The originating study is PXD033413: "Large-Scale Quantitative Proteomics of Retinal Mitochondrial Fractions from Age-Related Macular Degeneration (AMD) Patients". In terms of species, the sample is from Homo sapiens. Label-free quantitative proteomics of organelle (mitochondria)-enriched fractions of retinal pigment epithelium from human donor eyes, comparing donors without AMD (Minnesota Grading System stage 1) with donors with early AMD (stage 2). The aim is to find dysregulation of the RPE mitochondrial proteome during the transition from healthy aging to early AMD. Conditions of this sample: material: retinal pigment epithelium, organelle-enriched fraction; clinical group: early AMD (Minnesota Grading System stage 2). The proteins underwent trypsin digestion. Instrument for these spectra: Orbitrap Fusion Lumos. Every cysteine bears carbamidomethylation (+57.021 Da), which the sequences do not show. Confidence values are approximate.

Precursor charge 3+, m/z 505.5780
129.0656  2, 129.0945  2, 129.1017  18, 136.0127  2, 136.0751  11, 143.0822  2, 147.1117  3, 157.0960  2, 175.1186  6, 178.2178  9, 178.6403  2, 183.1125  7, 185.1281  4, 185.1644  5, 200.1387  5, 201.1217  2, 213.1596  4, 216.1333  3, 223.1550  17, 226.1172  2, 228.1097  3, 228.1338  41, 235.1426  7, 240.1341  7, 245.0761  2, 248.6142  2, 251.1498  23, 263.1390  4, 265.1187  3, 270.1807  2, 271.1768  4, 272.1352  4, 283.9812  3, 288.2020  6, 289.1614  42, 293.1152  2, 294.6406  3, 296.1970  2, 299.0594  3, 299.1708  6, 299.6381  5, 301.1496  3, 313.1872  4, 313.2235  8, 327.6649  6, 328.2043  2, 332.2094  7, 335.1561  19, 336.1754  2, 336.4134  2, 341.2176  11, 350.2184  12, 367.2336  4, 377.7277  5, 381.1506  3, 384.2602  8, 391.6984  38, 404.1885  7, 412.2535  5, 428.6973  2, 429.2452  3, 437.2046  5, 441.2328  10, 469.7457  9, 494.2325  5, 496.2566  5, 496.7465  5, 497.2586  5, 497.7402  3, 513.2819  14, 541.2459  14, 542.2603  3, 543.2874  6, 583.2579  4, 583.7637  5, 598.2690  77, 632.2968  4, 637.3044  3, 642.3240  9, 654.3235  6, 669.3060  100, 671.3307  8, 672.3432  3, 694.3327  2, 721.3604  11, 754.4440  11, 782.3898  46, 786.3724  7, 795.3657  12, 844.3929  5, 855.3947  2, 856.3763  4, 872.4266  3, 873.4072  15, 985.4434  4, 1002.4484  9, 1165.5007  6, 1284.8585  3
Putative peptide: HLVYESDQNKD[Dehydrated]GK
Conf.: fairly high
Theoretical neutral mass: 1513.7161 Da | Bonds covered: 10 of 12 | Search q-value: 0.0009 | Organism: Homo sapiens | Precursor neutral mass: 1513.712 Da | Order taken from the database: H1-L2, D11-G12
Peaks accounted for: 129.1017 y1-18, 136.0751 imm(Y), 147.1117 y1, 223.1550 a2, 251.1498 b2, 263.1390 y5-18^2, 301.1496 y3, 327.6649 y6-17^2, 332.2094 b3-18, 336.1754 y6^2, 350.2184 b3, 428.6973 y8-17^2, 429.2452 y4, 437.2046 y8^2, 513.2819 b4, 543.2874 y5, 583.2579 y10^2, 583.7637 y10^2 iso1, 642.3240 b5, 654.3235 y6-17, 786.3724 y7, 855.3947 y8-18, 856.3763 y8-17, 873.4072 y8, 1002.4484 y9, 1165.5007 y10